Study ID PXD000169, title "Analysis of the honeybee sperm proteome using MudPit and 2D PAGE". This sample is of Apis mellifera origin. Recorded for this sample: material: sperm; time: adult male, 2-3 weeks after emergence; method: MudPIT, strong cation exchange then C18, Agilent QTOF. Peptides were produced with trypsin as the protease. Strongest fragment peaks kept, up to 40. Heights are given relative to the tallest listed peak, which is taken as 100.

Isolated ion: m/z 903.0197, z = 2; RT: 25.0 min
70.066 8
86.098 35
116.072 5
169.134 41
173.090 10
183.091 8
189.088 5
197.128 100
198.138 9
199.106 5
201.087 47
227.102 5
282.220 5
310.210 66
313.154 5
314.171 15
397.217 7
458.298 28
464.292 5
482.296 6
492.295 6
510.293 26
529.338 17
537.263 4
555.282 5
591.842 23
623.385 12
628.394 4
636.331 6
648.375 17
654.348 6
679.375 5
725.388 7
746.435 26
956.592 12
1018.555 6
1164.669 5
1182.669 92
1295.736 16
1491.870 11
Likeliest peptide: EAIPVLPEGGLTVAPTLK
Estimated confidence: 90%
Mods: none | Theoretical neutral mass: 1804.0346 Da | Precursor error: -5.4 ppm | Bond coverage: 8 of 17 | Species: Apis mellifera | Order not shown by the fragments: E1-A2, P4-V5, P7-E8, G9-T12, P15-K18
Fragment ions: 70.066 is imm. P, 86.098 is imm. L/I, 169.134 is PV-CO internal, 173.090 is a2+, 197.128 is PV internal, 199.106 is PT internal, 201.087 is b2+, 227.102 is PE internal, 310.210 is IPV internal, 314.171 is b3+, 458.298 is y4+, 482.296 is a5+, 492.295 is b5-H2O+, 510.293 is b5+, 529.338 is y5+, 555.282 is PEGGLT internal, 591.842 is y12++, 623.385 is b6+, 628.394 is y6+, 648.375 is y13++, 746.435 is y15++, 956.592 is y10+, 1164.669 is y12-H2O+, 1182.669 is y12+, 1295.736 is y13+, 1491.870 is y15+